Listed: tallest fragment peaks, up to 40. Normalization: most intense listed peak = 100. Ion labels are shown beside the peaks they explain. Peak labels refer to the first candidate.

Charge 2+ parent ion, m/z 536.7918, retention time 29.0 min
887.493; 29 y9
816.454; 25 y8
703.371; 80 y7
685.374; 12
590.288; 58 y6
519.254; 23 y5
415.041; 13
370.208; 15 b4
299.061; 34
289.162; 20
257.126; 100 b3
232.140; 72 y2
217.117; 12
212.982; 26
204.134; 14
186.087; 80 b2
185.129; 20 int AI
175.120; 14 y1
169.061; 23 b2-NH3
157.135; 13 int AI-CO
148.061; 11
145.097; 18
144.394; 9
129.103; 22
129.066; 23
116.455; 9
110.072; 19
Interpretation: GQAIIATADGR
Certainty: 0.99
Modifications: none
Formula: C44H77N15O16
Error: +1.7 ppm
Explained intensity: 70%
Protein: Murein hydrolase activator NlpD (nlpD, P0ADA3)
Position in protein: 289-299
Organism: Escherichia coli
Residues the ladder does not order: G1-Q2, T7-D9

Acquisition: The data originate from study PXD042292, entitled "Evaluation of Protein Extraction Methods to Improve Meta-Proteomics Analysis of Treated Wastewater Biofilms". Digestion was done with trypsin. The spectra were recorded on Q Exactive HF.